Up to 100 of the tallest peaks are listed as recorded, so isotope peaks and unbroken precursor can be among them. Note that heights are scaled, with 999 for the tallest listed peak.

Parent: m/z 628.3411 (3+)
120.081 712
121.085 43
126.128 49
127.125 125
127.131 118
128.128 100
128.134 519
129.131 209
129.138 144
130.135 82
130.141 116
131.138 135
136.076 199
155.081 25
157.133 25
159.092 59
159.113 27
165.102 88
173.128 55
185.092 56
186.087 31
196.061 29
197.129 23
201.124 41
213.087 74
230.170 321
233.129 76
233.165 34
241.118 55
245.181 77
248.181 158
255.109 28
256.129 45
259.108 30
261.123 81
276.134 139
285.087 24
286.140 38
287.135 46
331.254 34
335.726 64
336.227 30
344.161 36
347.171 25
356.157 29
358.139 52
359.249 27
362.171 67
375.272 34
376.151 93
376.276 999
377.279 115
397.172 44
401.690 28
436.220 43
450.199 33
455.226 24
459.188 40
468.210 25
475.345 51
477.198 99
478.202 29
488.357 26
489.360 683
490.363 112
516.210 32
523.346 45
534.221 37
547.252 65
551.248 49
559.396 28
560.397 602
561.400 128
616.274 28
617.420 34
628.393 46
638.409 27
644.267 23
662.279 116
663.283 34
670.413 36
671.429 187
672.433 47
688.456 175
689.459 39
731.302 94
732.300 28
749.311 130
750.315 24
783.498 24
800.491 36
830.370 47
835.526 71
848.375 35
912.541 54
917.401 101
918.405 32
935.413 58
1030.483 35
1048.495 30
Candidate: DPYTGQSVSLFQALK[+229.1629] (confident)
Chemical formula: C83[13C]4H136N19[15N]O26
Monoisotopic mass: 1882.0039 Da
Explained intensity: 84%
Bonds covered: 13 of 14
Protein: Plectin (PLEC, Q15149)
Protein positions: 3244-3258
Observed mass: 1882.001 Da
Stretches of unproven order: D1-P2
Annotated peaks:
376.276 → y1
489.360 → y2
245.181 → y2++
560.397 → y3
688.456 → y4
835.526 → y5
213.087 → b2
376.151 → b3
477.198 → b4
534.221 → b5
662.279 → b6
749.311 → b7
848.375 → b8
935.413 → b9
1048.495 → b10
359.249 → y1-NH3
671.429 → y4-NH3
358.139 → b3-H2O
459.188 → b4-H2O
516.210 → b5-H2O
644.267 → b6-H2O
731.302 → b7-H2O
830.370 → b8-H2O
917.401 → b9-H2O
1030.483 → b10-H2O
185.092 → a2
173.128 → SL-CO internal
186.087 → GQ internal
201.124 → SL internal
233.129 → PY-CO internal
261.123 → PY internal
276.134 → FQ internal
287.135 → TGQ internal
344.161 → PYT-H2O internal
347.171 → FQA internal
362.171 → PYT internal
450.199 → YTGQ internal
547.252 → PYTGQ internal
120.081 → imm F
136.076 → imm Y
230.170 → whole tag
126.128 → reporter ion
127.125 → reporter ion
127.131 → reporter ion
128.128 → reporter ion
128.134 → reporter ion
129.131 → reporter ion
129.138 → reporter ion
130.135 → reporter ion
130.141 → reporter ion
131.138 → reporter ion
121.085 → imm F M+1
377.279 → y1 M+1
478.202 → b4 M+1
490.363 → y2 M+1
561.400 → y3 M+1
663.283 → b6 M+1
672.433 → y4-NH3 M+1
689.459 → y4 M+1
732.300 → b7-H2O M+1
750.315 → b7 M+1
918.405 → b9-H2O M+1

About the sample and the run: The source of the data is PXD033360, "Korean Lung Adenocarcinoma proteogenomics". The sample is from Homo sapiens. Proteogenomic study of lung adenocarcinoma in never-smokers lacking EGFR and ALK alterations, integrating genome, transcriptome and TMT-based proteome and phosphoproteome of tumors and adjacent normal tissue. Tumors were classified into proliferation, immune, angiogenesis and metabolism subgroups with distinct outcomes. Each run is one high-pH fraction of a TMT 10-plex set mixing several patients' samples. Experimental condition: material: lung tissue; clinical group: never-smoker lung adenocarcinoma without EGFR or ALK alteration; extract: tryptic peptides, high-pH reversed-phase fraction, global proteome; fraction: 2. Digestion protease: trypsin. Instrument: Q Exactive, HCD.